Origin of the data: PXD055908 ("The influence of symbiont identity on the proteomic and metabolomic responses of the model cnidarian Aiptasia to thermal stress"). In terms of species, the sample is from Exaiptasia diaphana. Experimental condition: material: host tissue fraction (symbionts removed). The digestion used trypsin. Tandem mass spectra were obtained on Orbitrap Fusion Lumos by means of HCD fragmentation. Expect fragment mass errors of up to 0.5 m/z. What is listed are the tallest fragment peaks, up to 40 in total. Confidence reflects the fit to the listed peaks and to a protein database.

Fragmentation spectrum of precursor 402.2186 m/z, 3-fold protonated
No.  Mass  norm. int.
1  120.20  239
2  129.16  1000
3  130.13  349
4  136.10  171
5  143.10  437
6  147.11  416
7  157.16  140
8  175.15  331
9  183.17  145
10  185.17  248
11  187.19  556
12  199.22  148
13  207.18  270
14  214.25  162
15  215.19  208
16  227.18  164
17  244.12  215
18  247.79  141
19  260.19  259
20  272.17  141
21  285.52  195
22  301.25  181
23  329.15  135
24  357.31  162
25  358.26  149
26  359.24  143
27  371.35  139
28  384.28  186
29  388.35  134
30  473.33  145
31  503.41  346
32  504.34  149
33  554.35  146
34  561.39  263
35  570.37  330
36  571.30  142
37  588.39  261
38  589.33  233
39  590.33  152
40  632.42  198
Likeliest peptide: DDKETIDKLK
Estimated confidence: confident, 99%
Runners-up: -
Modifications: none; Elemental formula: C51H89N13O20; Monoisotopic mass: 1203.6347 Da
Marked peaks:
y1 147.11
y2 260.19
y3 388.35
y4 503.41
b8^2+ 473.33
y1-H2O 129.16
y3-NH3 371.35
y4 isotope 504.34